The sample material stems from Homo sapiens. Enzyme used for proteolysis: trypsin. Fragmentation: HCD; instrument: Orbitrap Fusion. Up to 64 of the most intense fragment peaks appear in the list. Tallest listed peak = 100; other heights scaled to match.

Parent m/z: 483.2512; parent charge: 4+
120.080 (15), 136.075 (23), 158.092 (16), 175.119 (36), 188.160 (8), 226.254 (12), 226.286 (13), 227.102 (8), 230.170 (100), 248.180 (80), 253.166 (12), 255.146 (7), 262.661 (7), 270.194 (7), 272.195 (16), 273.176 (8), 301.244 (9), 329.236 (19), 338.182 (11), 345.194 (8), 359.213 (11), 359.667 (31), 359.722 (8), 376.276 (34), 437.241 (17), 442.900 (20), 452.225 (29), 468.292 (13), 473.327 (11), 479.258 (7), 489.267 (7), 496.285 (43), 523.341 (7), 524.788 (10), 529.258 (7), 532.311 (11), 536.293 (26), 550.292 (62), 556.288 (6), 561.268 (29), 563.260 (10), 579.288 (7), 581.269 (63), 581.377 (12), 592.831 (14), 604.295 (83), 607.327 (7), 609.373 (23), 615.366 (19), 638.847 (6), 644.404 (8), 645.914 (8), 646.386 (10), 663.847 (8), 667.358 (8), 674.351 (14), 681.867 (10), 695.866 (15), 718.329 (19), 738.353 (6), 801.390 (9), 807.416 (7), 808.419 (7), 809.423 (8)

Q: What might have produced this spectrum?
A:
1) [TMT6plex]-VC[Carbamidomethyl]DIRPEIHENYR (near certain, 99%)

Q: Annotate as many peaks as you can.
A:
  136.075 Y immonium
  158.092 y(1)-NH3
  175.119 y(1)
  227.102 PE internal
  230.170 tag ion
  270.194 IR internal
  301.244 a(1)
  329.236 b(1)
  338.182 y(2)
  359.667 y(5)++
  437.241 b(5)++
  442.900 y(10)+++
  452.225 y(3)
  489.267 b(2)
  496.285 IRPE internal
  529.258 y(8)++
  550.292 b(7)++
  563.260 y(4)-H2O
  581.269 y(4)
  604.295 b(3)
  663.847 y(10)++
  718.329 y(5)
  801.390 y(12)++

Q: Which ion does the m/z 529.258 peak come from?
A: m/z 529.258, ion y(8)++, the last 8 residues (PEIHENYR), charge 2+.

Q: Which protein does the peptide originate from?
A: V-type proton ATPase subunit G 1 (ATP6V1G1, O75348), residues 103 to 115.

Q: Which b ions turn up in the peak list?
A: b1, b2, b3, b5 and b7.